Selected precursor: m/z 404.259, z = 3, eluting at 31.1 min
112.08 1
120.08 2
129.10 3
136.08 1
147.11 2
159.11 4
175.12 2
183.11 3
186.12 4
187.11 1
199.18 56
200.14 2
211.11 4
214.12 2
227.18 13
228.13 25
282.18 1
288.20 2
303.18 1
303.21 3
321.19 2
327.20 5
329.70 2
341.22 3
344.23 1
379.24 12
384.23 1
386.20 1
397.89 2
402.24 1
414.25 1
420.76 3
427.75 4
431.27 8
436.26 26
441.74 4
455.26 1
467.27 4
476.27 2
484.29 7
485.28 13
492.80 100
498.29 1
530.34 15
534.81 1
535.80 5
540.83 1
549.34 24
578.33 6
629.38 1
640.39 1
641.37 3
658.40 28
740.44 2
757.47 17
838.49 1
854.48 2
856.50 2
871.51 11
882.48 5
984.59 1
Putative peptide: LILNVQVQRK (confidence 99%)
PTMs: none | Calculated mass: 1209.7557 Da | Cleavages seen: 9 of 9 | Measured neutral mass: 1209.755 Da
Peak identities: 492.80 is y8^2+ | 199.18 is a2 | 658.40 is y5 | 436.26 is y7^2+ | 228.13 is int(LN) | 549.34 is y9^2+ | 757.47 is y6 | 530.34 is y4 | 227.18 is b2 | 379.24 is y6^2+ | 871.51 is y7 | 431.27 is y3 | 484.29 is y8-NH3^2+ | 327.20 is int(LNV) | 186.12 is int(NV-CO) | 427.75 is y7-NH3^2+ | 641.37 is y5-NH3 | 341.22 is int(ILN) | 303.21 is y2 | 129.10 is y1-H2O | 200.14 is int(LN-CO) | 329.70 is y5^2+ | 147.11 is y1 | 321.19 is y5-NH3^2+ | 740.44 is y6-NH3 | 214.12 is int(NV) | 455.26 is int(LNVQ) | 540.83 is y9-NH3^2+ | 414.25 is y3-NH3 | 984.59 is y8

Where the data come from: Sample details: run type: standard. Peptide fragmentation: HCD. Material: synthetic peptides.